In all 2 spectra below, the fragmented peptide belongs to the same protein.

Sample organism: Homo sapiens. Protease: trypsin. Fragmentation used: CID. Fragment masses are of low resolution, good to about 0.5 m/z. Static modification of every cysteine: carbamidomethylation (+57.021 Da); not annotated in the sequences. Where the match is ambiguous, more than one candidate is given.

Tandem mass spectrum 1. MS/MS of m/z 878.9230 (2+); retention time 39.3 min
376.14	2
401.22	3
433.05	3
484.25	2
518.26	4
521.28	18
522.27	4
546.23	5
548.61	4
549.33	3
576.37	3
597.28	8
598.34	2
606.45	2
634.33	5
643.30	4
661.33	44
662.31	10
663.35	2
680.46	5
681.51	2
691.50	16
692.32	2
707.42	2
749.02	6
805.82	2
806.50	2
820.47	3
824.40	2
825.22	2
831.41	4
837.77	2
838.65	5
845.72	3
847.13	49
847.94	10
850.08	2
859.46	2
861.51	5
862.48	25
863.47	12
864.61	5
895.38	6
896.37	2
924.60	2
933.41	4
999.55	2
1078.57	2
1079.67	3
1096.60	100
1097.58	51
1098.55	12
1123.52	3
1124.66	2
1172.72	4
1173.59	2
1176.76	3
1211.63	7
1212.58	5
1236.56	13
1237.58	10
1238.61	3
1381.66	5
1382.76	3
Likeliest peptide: M[Oxidation]LDGLDPHPMLPNYK
Assignment confidence: very high
Identified fragments: 376.14 is b3; 433.05 is b4; 518.26 is a5; 521.28 is y4; 522.27 is y4 13C; 546.23 is b5; 634.33 is y5; 643.30 is b6-H2O; 661.33 is b6; 662.31 is b6 13C; 691.50 is y12++; 749.02 is y13++; 862.48 is y7; 863.47 is y7 13C; 895.38 is b8; 896.37 is b8 13C; 999.55 is y8; 1078.57 is y9-H2O; 1096.60 is y9; 1097.58 is y9 13C; 1123.52 is b10; 1124.66 is b10 13C; 1211.63 is y10; 1212.58 is y10 13C; 1236.56 is b11; 1237.58 is b11 13C; 1381.66 is y12; 1382.76 is y12 13C

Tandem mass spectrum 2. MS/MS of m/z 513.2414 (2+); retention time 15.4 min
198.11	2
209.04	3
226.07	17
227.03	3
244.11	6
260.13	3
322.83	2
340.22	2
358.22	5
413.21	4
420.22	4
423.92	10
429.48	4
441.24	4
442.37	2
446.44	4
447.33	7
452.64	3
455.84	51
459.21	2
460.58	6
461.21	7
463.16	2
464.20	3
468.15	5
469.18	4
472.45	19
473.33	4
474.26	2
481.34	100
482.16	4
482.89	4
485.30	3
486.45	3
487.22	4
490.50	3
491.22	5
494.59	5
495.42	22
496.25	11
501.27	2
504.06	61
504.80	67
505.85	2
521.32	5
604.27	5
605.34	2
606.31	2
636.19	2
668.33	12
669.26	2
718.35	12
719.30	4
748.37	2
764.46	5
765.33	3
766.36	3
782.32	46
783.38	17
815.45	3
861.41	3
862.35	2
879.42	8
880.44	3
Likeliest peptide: DKNM[Oxidation]TCIK
Assignment confidence: very high
Identified fragments: 226.07 is b2-H2O; 244.11 is b2; 260.13 is y2; 340.22 is b3-H2O; 358.22 is b3; 420.22 is y3; 455.84 is y7++; 487.22 is b4-H2O; 504.06 is precursor-H2O++; 521.32 is y4; 606.31 is b5; 668.33 is y5; 669.26 is y5 13C; 764.46 is y6-H2O; 782.32 is y6; 783.38 is y6 13C; 861.41 is b7-H2O; 879.42 is b7; 880.44 is b7 13C

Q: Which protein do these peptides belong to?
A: DNA topoisomerase 2-beta (TOP2B, Q02880).